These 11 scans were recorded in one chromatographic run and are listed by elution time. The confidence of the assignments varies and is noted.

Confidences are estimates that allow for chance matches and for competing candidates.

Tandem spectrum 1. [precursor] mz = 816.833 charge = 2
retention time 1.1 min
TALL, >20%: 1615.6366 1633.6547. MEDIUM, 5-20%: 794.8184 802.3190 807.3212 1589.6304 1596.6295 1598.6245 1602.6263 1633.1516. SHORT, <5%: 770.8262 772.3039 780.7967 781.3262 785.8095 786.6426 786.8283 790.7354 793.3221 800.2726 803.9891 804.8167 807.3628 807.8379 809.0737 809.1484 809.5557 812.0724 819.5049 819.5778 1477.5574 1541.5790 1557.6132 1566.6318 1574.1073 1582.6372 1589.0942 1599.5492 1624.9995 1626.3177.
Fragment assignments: no assignments
Peptide: no reliable match

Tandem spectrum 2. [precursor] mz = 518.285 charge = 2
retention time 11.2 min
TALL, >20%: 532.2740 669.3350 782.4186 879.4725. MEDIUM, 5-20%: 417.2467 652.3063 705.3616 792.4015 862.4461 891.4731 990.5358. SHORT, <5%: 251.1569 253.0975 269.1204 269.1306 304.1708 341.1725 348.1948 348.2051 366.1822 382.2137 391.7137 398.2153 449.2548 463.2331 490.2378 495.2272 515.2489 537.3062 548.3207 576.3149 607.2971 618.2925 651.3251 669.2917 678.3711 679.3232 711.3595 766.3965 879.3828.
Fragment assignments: no assignments
Peptide: no confident match

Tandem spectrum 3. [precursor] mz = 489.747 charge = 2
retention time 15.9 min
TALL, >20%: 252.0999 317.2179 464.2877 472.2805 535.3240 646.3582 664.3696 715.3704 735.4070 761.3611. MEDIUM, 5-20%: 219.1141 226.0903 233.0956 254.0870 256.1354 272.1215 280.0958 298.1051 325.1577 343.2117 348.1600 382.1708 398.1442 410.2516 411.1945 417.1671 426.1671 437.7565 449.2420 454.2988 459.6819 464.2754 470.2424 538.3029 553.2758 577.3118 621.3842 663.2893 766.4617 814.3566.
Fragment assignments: 317.22 -> y3 +LGK | 464.29 -> y4 +F | 535.32 -> y5 +A | 664.37 -> y6 +E | 735.41 -> y7 +A | 646.36 -> y6-H2O | 298.11 -> b3-NH3 | 426.17 -> b4-H2O | 219.11 -> internal-AF
Peptide: ENAEAFLGK
Confidence in the match: 0.85
PTMs: none
Calculated mass: 977.4818 Da
Intensity explained: 44%
Backbone bonds with an ion: 5 of 8
Organism: Plasmodium berghei
Order not shown by the fragments: E1-N2, L7-K9

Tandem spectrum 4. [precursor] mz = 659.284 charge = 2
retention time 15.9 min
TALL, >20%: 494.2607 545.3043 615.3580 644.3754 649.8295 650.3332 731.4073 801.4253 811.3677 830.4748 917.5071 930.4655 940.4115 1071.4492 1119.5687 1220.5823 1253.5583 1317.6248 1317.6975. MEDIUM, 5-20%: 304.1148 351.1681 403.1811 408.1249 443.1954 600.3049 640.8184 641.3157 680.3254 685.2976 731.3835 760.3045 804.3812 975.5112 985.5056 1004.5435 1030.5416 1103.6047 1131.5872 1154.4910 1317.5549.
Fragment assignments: 494.26 -> y4 | 680.33 -> y6 +GE | 811.37 -> y7 +M | 940.41 -> y8 +E | 1071.45 -> y9 +M | 1154.49 -> y10-CH4SO | 443.20 -> b4-CH4SO | 760.30 -> b7-CH4SO | 1317.55 -> prec
Peptide: VM[Oxidation]MEMGEPYSK
Confidence in the match: 0.98
PTMs: oxidation on M2
Calculated mass: 1316.5451 Da
Intensity explained: 24%
Backbone bonds with an ion: 5 of 10
Order not shown by the fragments: V1-M2, G6-E7, P8-K11

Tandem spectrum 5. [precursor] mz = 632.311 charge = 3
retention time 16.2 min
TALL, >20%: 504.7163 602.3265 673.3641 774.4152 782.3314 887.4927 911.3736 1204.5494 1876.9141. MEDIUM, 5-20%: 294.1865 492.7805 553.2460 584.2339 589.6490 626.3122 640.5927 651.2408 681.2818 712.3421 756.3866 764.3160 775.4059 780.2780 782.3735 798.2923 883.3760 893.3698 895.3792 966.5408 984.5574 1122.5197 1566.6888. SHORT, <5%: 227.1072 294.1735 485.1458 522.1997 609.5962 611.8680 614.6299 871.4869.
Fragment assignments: 602.33 -> y5 | 673.36 -> y6 +A | 774.42 -> y7 +T | 887.49 -> y8 +L | 984.56 -> y9 +P | 492.78 -> y9++ | 681.28 -> b6 | 782.33 -> b7 +T | 911.37 -> b8 +E | 504.72 -> b9++ +P | 966.54 -> y9-H2O | 764.32 -> b7-H2O | 893.37 -> b8-H2O | 1204.55 -> b11-H2O | 883.38 -> a8 | 626.31 -> prec-H2O+++
Peptide: LEGHDETEPLTAGQLER
Confidence in the match: 0.90
PTMs: none
Calculated mass: 1893.9068 Da
Intensity explained: 74%
Backbone bonds with an ion: 7 of 16
Order not shown by the fragments: L1-E6, G13-R17

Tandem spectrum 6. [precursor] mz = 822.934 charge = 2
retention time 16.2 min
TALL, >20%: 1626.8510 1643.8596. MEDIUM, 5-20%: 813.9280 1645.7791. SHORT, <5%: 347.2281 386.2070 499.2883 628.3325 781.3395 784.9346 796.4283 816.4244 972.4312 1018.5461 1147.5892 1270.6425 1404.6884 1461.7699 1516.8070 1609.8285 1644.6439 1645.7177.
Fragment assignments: 347.23 -> y3 +ISK | 1516.81 -> y13 | 386.21 -> b3 +QKE | 499.29 -> b4 +L | 628.33 -> b5 +E | 796.43 -> b7-H2O | 813.93 -> prec-H2O++
Peptide: QKELESVC[Carbamidomethyl]NPIISK
Confidence in the match: 0.90
PTMs: carbamidomethylation on C8
Calculated mass: 1643.8553 Da
Intensity explained: 11%
Backbone bonds with an ion: 5 of 13
Order not shown by the fragments: K2-E3, S6-I11, I12-K14

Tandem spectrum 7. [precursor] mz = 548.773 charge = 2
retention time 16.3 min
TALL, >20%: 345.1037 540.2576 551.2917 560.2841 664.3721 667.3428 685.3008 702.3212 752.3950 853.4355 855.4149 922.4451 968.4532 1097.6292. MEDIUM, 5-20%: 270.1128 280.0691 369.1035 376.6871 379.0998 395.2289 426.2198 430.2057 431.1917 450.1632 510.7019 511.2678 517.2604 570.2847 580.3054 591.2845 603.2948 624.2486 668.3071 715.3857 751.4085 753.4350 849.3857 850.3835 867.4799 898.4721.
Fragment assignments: 395.23 -> y3 +FTK | 580.31 -> y5 +AN | 667.34 -> y6 +S | 853.44 -> y7 +W | 968.45 -> y8 +D | 430.21 -> b3 +KDW | 702.32 -> b6 +SAN | 849.39 -> b7 +F | 685.30 -> b6-NH3 | 540.26 -> prec-NH3++ | 850.38 -> b7 iso1
Peptide: KDWSANFTK
Confidence in the match: 0.85
PTMs: none
Calculated mass: 1095.5349 Da
Intensity explained: 38%
Backbone bonds with an ion: 6 of 8
Order not shown by the fragments: A5-N6, T8-K9

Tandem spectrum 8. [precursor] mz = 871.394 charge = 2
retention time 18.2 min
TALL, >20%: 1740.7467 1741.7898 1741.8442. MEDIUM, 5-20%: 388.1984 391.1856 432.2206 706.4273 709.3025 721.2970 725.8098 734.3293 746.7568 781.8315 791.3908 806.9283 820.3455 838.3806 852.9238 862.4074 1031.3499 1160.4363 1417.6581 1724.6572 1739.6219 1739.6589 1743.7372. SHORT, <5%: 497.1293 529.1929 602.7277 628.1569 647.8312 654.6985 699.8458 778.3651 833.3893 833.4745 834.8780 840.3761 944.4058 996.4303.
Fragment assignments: no assignments
Peptide: none found

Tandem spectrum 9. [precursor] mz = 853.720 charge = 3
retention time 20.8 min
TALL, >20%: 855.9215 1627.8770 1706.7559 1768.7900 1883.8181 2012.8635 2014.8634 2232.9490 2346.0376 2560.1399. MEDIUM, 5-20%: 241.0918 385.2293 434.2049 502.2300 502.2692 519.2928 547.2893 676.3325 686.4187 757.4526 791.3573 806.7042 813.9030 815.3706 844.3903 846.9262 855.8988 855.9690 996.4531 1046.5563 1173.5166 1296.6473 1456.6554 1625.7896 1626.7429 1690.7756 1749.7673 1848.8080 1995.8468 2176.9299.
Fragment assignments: 996.45 -> y8 | 1456.66 -> y12 | 1768.79 -> y15 +PTN | 1883.82 -> y16 +D | 2012.86 -> y17 +E | 2232.95 -> y19 +GY | 2346.04 -> y20 +L | 1173.52 -> y20++ | 547.29 -> b6 | 676.33 -> b7 +E | 791.36 -> b8 +D | 1995.85 -> y17-NH3 | 519.29 -> a6
Peptide: AAALGYEDPTNPSFEATTEM[Oxidation]YHK
Confidence in the match: 0.90
PTMs: oxidation on M20
Calculated mass: 2558.1271 Da
Intensity explained: 44%
Backbone bonds with an ion: 7 of 22
Order not shown by the fragments: G5-Y6, P9-N11, P12-E15, A16-K23

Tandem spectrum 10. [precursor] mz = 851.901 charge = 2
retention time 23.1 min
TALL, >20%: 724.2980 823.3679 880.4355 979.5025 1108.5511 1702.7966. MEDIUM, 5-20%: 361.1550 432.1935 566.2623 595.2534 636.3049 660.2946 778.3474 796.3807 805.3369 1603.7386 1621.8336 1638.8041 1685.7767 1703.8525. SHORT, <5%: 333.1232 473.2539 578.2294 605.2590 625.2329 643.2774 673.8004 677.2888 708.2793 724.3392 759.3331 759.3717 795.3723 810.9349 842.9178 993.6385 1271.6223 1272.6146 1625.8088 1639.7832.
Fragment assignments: 473.25 -> y5 | 636.30 -> y6 +Y | 880.44 -> y8 +PF | 979.50 -> y9 +V | 1108.55 -> y10 +E | 1271.62 -> y11 +Y | 1603.74 -> y14 +M[Oxidation]NA | 361.16 -> b3 +VM[Oxidation]N | 432.19 -> b4 +A | 595.25 -> b5 +Y | 724.30 -> b6 +E | 823.37 -> b7 +V | 578.23 -> b5-NH3 | 759.37 -> b7-CH4SO | 795.37 -> a7 | 1702.80 -> prec | 333.12 -> internal-M[Oxidation]NA | 1272.61 -> y11 iso1
Peptide: VM[Oxidation]NAYEVPFYGSGPR
Confidence in the match: 0.99
PTMs: oxidation on M2
Calculated mass: 1701.7821 Da
Intensity explained: 72%
Backbone bonds with an ion: 8 of 14
Organism: Plasmodium berghei
Order not shown by the fragments: M2-N3, P8-F9, G11-R15

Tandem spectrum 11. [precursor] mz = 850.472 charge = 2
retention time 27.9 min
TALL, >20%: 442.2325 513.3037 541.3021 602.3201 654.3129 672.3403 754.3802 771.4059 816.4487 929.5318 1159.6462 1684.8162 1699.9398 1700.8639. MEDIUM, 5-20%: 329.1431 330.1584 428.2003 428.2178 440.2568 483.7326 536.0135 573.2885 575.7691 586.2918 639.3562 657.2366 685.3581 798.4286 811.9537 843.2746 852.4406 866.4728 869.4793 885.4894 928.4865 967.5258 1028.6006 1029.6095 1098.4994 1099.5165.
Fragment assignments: 602.32 -> y6 | 816.45 -> y8 +TL | 929.53 -> y9 +I | 1028.60 -> y10 +V | 1159.65 -> y11 +M | 442.23 -> b4 | 541.30 -> b5 +V | 672.34 -> b6 +M | 771.41 -> b7 +V | 798.43 -> y8-H2O | 754.38 -> b7-NH3 | 866.47 -> b8-H2O | 967.53 -> b9-H2O | 513.30 -> a5 | 1699.94 -> prec | 428.22 -> internal-VDNV | 1029.61 -> y10 iso1
Peptide: IVDNVMVITLDSPGVK
Confidence in the match: 0.90
PTMs: none
Calculated mass: 1698.9226 Da
Intensity explained: 71%
Backbone bonds with an ion: 6 of 15
Order not shown by the fragments: I1-N4, T9-L10, D11-K16

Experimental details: Enzyme: trypsin. Instrument = timsTOF Pro.